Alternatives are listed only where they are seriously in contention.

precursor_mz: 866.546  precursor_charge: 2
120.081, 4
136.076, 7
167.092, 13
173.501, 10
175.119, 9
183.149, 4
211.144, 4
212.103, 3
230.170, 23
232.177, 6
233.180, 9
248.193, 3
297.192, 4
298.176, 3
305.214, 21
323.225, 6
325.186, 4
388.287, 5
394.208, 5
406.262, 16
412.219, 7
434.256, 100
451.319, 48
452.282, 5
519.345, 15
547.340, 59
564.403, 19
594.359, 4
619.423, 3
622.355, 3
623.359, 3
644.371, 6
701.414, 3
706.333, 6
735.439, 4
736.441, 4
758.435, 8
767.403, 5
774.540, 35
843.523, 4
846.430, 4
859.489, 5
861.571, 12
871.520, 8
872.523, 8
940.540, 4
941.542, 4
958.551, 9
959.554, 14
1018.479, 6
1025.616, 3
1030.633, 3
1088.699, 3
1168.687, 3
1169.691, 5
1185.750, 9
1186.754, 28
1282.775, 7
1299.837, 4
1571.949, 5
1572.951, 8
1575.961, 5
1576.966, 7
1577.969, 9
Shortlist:
1. (tmtpro)-ELPGGLSPLLK(tmtpro) | high
Mods: a TMTpro tag on the N-terminus and a TMTpro tag on K11
Molecular formula: C68[13C]14H140N14[15N]4O21
Matched intensity: 61%
From protein: Cdc42 effector protein 2 (Cdc42ep2, Q5PQP4)
Position in protein: 95-105
Protein's organism: Rattus norvegicus
Residues whose order the peaks leave open: P8-L9
Fragment matches: b1 (434.256), b2 (547.340), y1 (451.319), y4 (774.540), tag ion (305.214), y2 (564.403), a1 (406.262), a2 (519.345), y5 (861.571), y9 (1185.750), b7 (958.551), b5 (758.435), b6 iso1 (872.523), b6 (871.520), internal PGGLS (412.219), internal LP-CO (183.149), internal LPGG (325.186), internal LP (211.144), a6 (843.523), b7-H2O (940.540), internal PGG (212.103), b4 (701.414), b9 (1168.687), internal LSP (298.176), y8 (1088.699)

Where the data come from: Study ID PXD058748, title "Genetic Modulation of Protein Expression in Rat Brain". This one is from Rattus norvegicus. Recorded for this sample: material: whole brain. The digest was prepared with trypsin. Mass spectrometer Orbitrap Fusion, fragmentation HCD.